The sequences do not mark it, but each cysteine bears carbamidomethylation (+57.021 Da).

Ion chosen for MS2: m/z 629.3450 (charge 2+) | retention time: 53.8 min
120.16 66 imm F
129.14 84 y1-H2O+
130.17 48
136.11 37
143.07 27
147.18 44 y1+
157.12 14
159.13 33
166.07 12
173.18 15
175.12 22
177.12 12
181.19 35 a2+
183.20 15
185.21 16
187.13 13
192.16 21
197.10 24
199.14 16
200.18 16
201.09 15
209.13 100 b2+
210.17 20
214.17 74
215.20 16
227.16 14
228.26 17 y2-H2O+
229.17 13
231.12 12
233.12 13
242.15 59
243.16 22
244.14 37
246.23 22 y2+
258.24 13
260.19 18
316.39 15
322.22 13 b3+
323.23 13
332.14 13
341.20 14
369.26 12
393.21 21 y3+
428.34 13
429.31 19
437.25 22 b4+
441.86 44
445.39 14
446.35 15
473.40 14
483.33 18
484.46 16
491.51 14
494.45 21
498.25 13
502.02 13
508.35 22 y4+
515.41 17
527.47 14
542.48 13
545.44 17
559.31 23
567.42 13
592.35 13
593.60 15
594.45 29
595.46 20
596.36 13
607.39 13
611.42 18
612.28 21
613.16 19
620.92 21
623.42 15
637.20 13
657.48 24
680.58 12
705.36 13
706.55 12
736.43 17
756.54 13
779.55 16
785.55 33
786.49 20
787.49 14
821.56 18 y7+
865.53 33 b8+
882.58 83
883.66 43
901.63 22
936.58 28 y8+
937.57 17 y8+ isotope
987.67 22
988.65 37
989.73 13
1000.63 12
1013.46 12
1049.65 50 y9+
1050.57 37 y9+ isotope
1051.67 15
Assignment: AHLDSLIDFVK
Conf.: almost certain, 99%
PTMs: none
Elemental formula: C58H92N14O17
Error: -0.8 ppm
Matched intensity: 27%
Observed mass: 1256.675 Da
Stretches of unproven order: A1-H2, S5-I7

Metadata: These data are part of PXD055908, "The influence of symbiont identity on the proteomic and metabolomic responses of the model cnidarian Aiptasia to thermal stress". Species: Exaiptasia diaphana. Sample details: material: host tissue fraction (symbionts removed). Proteins were cut into peptides with trypsin. Measured on Orbitrap Fusion Lumos (HCD). MS2 resolution: low (0.5 m/z tolerance).